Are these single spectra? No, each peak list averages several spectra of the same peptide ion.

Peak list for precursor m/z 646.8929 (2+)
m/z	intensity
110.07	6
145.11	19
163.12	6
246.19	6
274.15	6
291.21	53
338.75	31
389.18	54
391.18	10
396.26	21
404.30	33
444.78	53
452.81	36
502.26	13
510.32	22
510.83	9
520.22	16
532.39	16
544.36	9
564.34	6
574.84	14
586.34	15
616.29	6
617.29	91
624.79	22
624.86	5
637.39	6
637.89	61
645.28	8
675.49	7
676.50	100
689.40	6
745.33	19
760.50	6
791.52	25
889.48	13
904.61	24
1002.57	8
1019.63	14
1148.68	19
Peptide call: [iTRAQ4plex]-EDIDK[iTRAQ4plex]LK[iTRAQ4plex] (confidence 99%)
Chemical formula: C49[13C]9H101N12[15N]3O17; Bond coverage: 6 of 6; Residues the ladder does not order: none
Fragment annotation:
110.07	6	unknown
145.11	19	cleaved tag
163.12	6	unknown
246.19	6	unknown
274.15	6	b1
291.21	53	y1
338.75	31	unknown
389.18	54	b2
391.18	10	unknown
396.26	21	unknown
404.30	33	y2
444.78	53	unknown
452.81	36	y5(2+)
502.26	13	b3
510.32	22	y6(2+)
510.83	9	y6(2+) isotope
520.22	16	unknown
532.39	16	unknown
544.36	9	unknown
564.34	6	unknown
574.84	14	unknown
586.34	15	unknown
616.29	6	unknown
617.29	91	b4
624.79	22	unknown
624.86	5	unknown
637.39	6	unknown
637.89	61	p-H2O(2+)
645.28	8	unknown
675.49	7	unknown
676.50	100	y3
689.40	6	unknown
745.33	19	unknown
760.50	6	unknown
791.52	25	y4
889.48	13	b5
904.61	24	y5
1002.57	8	b6
1019.63	14	y6
1148.68	19	unknown

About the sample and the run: organism=Plasmodium falciparum. The peptide ions were fragmented by HCD.